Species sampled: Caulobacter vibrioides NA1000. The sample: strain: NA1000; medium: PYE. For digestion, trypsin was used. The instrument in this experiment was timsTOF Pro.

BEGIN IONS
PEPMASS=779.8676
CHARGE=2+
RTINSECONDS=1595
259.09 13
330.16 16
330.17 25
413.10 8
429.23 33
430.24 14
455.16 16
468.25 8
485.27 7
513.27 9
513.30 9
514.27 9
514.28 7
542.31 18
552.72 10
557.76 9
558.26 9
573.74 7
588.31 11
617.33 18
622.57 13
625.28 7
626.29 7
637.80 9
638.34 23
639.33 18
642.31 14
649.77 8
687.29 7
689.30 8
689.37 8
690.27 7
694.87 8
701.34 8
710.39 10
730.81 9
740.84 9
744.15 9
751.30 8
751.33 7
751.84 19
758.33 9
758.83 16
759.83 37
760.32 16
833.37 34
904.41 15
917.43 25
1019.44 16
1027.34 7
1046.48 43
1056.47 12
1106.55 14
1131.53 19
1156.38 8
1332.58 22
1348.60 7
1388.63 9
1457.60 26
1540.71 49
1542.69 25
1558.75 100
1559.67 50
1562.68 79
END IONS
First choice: VADNIEDNAEDVVR, probability 70%
Measured neutral mass: 1557.721 Da
Fragment assignments:
ion	m/z
a5	485.27
b5	513.27
y5	617.33
b6-NH3	625.28
b6	642.31
y8	917.43
y9	1046.48
y12	1388.63